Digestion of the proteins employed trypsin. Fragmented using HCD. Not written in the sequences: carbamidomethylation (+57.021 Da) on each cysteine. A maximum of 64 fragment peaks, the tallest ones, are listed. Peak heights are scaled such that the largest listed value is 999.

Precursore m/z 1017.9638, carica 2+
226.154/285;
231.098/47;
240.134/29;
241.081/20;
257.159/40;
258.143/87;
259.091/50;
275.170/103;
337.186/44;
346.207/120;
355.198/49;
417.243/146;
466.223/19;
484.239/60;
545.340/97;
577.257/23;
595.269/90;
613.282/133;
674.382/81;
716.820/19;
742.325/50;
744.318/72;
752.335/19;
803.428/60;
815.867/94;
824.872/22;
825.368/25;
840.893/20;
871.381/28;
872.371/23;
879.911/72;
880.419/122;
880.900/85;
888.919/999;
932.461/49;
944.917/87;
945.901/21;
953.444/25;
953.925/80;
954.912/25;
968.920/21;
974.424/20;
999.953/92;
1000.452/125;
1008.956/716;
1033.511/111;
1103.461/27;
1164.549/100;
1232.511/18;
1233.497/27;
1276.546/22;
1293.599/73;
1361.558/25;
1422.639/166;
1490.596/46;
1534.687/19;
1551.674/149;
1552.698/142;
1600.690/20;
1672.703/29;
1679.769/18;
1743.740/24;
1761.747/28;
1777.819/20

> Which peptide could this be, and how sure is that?
EEPKEEEMTEEEKAAQK (0.99)

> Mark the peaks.
y2	275.17
y3	346.21
y4	417.24
y5	545.34
y6	674.38
y7	803.43
y8	932.46
y9	1033.51
y10	1164.55
y11	1293.60
y12	1422.64
y13	1551.67
y14	1679.77
y15²⁺	888.92
y16²⁺	953.44
b2	259.09
b4	484.24
b5	613.28
b6	742.33
b7	871.38
b9	1103.46
b10	1232.51
b11	1361.56
b12	1490.60
b16²⁺	944.92
y2-H2O	257.16
y2-NH3	258.14
y13-NH3	1534.69
y15-H2O²⁺	879.91
y15-NH3²⁺	880.42
b2-H2O	241.08
b4-H2O	466.22
b5-H2O	595.27
b13-H2O	1600.69
b14-NH3	1672.70
b15-NH3	1743.74
b15-NH3²⁺	872.37
a2	231.10
precursor-H2O²⁺	1008.96
PK internal	226.15
EPK-H2O internal	337.19
EPK internal	355.20
PKEEEM internal	744.32

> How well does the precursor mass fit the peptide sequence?
Theory gives m/z 1017.9622; the error is then +1.5 ppm.

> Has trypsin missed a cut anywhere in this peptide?
Missed cleavages: 2; C-terminal to K4 and K13.